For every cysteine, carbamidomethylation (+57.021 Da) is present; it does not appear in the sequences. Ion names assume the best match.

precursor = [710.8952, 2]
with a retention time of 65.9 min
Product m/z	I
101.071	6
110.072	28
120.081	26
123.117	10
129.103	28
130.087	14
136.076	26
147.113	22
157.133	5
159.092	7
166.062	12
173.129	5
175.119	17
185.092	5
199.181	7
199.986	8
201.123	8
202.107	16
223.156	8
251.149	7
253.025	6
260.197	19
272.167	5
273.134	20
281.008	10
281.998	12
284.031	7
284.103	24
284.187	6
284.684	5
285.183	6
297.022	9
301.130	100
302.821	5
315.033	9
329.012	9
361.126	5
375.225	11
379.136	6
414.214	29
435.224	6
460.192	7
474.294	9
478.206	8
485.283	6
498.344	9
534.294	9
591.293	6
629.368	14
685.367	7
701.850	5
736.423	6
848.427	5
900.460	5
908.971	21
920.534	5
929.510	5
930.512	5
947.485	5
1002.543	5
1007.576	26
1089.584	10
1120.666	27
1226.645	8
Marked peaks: y1 147.113, y2 260.197, y3 375.225, y4 474.294, y6 736.423, y8 920.534, y9 1007.576, y10 1120.666, y11 2+ 629.368, b2 301.130, b3 414.214, b6 685.367, b7 848.427, y1-H2O 129.103, y1-NH3 130.087, a2 273.134, IS-CO internal 173.129, IS internal 201.123, HI-CO internal 223.156, HI internal 251.149, SALY internal 435.224, imm(H) 110.072, imm(Y) 136.076
Candidates, best first: {"YHISALYVVDLK": "high, 99%"}
Calculated mass: 1419.7762 Da; Precursor mass error: -0.2 ppm; Intensity explained: 55%; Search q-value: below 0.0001; Residues the ladder does not order: A5-L6

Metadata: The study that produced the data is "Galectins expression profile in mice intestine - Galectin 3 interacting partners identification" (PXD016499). The sample was obtained from Mus musculus. Conditions of this sample: strain: C57BL/6; material: jejunum enterocytes. The peptides result from digestion with trypsin. Fragmentation method: HCD.